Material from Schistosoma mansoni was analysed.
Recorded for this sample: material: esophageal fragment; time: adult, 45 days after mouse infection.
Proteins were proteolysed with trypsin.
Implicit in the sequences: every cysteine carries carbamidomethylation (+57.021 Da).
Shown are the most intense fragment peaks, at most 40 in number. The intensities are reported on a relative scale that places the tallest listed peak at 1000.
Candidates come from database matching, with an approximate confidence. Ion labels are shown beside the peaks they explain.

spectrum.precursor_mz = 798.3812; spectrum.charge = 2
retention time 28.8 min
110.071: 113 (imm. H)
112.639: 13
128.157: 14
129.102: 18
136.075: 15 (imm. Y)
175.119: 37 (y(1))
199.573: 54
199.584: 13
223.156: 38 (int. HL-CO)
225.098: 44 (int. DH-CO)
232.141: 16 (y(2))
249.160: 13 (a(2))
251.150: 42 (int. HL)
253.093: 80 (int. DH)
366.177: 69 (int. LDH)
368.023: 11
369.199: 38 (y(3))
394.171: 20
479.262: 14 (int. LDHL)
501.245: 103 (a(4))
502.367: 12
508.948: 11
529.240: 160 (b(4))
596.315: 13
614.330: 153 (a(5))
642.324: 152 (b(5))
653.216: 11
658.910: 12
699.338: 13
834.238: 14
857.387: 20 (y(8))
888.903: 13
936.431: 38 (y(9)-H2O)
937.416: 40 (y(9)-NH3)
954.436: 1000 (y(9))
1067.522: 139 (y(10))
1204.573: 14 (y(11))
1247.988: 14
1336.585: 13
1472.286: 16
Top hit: YLDHLPSTGNEHGR
Est. probability: 0.99
Modifications: none; Elemental formula: C68H102N22O23; Explained intensity: 89%; Cleavages seen: 7 of 13; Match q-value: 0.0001; Measured neutral mass: 1594.748 Da; Order not fixed by the main ion series: Y1-D3, S7-E11